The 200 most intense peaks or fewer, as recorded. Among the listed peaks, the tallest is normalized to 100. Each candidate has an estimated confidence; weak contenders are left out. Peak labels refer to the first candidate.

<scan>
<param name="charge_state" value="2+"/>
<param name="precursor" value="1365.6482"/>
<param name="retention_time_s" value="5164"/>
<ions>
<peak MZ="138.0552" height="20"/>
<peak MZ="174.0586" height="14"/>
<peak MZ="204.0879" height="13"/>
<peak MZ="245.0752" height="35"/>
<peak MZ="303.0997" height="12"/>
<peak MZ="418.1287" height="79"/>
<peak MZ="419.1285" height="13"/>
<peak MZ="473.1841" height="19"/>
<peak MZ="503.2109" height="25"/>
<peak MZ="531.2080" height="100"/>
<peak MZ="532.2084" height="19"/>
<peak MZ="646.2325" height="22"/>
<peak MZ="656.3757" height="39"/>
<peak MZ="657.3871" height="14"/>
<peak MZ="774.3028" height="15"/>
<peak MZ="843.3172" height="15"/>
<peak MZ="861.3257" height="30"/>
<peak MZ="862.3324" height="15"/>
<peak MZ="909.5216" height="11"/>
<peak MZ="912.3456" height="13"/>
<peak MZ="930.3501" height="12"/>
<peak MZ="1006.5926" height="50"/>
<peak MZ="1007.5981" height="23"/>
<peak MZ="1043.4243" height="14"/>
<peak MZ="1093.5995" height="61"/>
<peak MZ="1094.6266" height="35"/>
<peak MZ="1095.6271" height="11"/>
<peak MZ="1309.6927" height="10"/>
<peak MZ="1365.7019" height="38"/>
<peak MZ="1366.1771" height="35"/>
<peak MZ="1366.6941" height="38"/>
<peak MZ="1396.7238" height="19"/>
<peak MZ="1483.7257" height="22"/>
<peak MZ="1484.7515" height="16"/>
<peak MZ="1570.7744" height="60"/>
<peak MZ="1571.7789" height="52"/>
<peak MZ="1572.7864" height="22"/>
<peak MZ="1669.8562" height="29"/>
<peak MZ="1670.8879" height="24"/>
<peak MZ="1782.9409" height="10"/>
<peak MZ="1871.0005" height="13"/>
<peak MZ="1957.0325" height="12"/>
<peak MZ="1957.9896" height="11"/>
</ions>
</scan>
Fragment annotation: y6 656.3757 | y8 +PR 909.5216 | y9 +P 1006.5926 | y10 +S 1093.5995 | y12 +TD 1309.6927 | y13 +S 1396.7238 | y14 +S 1483.7257 | y15 +S 1570.7744 | y16 +V 1669.8562 | y17 +L 1782.9409 | y19 +SS 1957.0325 | b1 +[Acetyl]-M 174.0586 | b2 +E 303.0997 | b3 +D 418.1287 | b4 +I 531.2080 | b5 +D 646.2325 | b6 +Q 774.3028 | b7 +S 861.3257 | b7-18 843.3172 | b8-18 930.3501 | b9-18 1043.4243 | internal-ED 245.0752 | internal-EDID 473.1841 | b3+i 419.1285 | b4+i 532.2084 | b7+i 862.3324 | y9+i 1007.5981 | y15+i 1571.7789 | y15+2i 1572.7864
Best candidate: [Acetyl]-MEDIDQSSLVSSSTDSPPRPPPAFK (firm, 99%)
Modifications: acetylation on the N-terminus | Molecular formula: C117H184N30O43S | Calculated mass: 2729.2854 Da | Precursor mass error: -1.3 ppm | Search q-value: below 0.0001 | Protein's organism: Rattus norvegicus | Precursor neutral mass: 2729.282 Da

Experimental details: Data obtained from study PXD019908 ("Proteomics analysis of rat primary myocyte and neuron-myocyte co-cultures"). The sample under study is from Rattus norvegicus. Digestion was done with trypsin. Measured on Q Exactive.